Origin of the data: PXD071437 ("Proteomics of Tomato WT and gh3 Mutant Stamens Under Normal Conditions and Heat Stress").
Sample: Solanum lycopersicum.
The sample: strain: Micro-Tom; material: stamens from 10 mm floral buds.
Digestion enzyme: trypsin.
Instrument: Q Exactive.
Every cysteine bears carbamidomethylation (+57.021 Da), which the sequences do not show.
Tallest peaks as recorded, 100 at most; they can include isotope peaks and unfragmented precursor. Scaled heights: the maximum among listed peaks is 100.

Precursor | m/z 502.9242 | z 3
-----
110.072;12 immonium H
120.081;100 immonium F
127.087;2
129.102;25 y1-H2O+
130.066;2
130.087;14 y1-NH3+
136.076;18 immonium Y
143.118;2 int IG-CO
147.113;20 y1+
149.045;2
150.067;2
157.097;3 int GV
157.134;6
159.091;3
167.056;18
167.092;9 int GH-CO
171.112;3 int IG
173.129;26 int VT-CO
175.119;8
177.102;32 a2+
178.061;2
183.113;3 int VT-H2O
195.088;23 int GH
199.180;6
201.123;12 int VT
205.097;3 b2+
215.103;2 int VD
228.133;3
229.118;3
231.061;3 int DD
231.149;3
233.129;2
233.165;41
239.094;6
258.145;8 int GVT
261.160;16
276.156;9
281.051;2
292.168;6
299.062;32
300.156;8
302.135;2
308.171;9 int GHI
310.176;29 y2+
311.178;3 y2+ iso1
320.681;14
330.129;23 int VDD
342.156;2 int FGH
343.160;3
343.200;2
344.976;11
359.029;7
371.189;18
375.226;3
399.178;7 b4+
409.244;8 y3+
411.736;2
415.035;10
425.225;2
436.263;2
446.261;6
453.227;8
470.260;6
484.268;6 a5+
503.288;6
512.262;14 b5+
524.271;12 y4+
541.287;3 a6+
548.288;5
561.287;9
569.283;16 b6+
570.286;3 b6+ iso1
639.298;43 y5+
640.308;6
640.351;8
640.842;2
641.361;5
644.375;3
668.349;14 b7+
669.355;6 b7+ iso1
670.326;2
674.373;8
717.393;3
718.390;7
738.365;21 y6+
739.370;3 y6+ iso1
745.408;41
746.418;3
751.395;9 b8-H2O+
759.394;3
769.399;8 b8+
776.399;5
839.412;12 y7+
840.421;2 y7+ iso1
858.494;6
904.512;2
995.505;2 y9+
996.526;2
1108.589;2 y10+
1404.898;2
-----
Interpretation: GFGHIGVTVDDVYK - almost certain
PTMs: none; Mass error: -0.4 ppm; Explained intensity: 58%; Bonds covered: 11 of 13; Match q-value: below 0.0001; Residues whose order the peaks leave open: G1-F2, G3-H4
Further peaks fit a co-eluting peptide: FLAIDAVEK (2+, m/z 503.28): 261.160: b2+, 276.156: y2+, 375.226: y3+, 446.261: y4+, 561.287: y5+, 674.373: y6+, 745.408: y7+, 858.494: y8+